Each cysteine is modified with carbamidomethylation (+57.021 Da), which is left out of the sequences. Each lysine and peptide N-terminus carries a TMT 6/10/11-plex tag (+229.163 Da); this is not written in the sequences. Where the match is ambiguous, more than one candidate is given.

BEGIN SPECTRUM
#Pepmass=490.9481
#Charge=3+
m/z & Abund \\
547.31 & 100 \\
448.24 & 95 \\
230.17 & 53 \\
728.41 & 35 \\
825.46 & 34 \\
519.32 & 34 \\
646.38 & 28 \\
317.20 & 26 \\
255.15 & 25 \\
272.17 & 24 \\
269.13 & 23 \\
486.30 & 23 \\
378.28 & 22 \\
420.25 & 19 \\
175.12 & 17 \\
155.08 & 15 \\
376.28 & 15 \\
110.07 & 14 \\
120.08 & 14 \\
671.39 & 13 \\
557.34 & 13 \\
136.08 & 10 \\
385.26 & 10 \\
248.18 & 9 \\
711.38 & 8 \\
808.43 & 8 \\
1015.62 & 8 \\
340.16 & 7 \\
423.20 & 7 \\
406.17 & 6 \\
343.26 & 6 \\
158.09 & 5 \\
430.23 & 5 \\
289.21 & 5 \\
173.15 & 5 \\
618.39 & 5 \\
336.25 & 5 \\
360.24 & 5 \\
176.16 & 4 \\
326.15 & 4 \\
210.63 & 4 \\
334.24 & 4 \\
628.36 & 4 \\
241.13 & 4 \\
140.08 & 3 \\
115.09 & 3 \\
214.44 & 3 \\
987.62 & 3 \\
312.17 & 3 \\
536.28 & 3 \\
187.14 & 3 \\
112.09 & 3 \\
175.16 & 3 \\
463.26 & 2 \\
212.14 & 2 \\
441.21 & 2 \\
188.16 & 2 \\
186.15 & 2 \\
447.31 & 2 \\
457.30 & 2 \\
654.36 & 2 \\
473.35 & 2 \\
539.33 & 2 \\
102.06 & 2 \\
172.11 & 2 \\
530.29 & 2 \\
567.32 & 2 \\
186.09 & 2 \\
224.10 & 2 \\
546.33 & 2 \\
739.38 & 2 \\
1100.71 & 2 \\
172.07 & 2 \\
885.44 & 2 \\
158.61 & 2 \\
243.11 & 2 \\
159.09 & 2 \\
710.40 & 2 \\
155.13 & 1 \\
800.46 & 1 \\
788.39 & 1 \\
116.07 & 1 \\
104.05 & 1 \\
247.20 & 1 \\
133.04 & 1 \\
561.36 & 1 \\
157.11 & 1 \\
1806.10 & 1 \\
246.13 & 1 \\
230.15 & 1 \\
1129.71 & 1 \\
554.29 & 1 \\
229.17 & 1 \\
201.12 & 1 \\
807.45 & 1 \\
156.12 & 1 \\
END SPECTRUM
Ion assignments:
- y1, 175.12
- y2, 272.17
- y3, 385.26
- y4, 486.30
- y5, 557.34
- y6, 671.39
- y7, 728.41
- y8, 825.46
- b1, 317.20
- b2, 448.24
- b3, 547.31
- b4, 646.38
- b6, 800.46
- y1-H2O, 157.11
- y1-NH3, 158.09
- y2-NH3, 255.15
- y5-H2O, 539.33
- y6-NH3, 654.36
- y7-H2O, 710.40
- y7-NH3, 711.38
- y8-H2O, 807.45
- y8-NH3, 808.43
- b2-H2O, 430.23
- a1, 289.21
- a2, 420.25
- a3, 519.32
- a4, 618.39
- int. PG, 155.08
- int. GN, 172.07
- int. NA, 186.09
- int. GNA, 243.11
- int. PGN, 269.13
- int. PGNA, 340.16
- int. PGNAT, 441.21
- int. PGNATI, 554.29
- imm(M), 104.05
- imm(R-NH3), 112.09
- whole tag, 230.17
Top candidate: SMVVPGNATIPR (almost certain)
Mods: only the fixed ones | Calculated monoisotopic mass: 1469.8227 Da | Intensity explained: 74% | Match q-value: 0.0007 | Protein: Sickle tail protein homolog (KIAA1217, Q5T5P2) | Location: 337-348 | Species: Homo sapiens | Order not fixed by the main ion series: none

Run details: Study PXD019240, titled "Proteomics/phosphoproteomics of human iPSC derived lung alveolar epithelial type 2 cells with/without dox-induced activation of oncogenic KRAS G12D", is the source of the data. The sample derives from Homo sapiens. Experimental condition: strain: iPSC line with NKX2-1 GFP and SFTPC tdTomato reporters; material: iPSC-derived alveolar epithelial type 2 cells; genotype: doxycycline-inducible KRAS G12D in AAVS1; extract: whole proteome; tmt mix: doxycycline vs vehicle. Proteins were cut into peptides with trypsin. Data acquired on Q Exactive HF-X. The peak lists were processed by MaxQuant, which moves fragments of known charge to their 1+ m/z.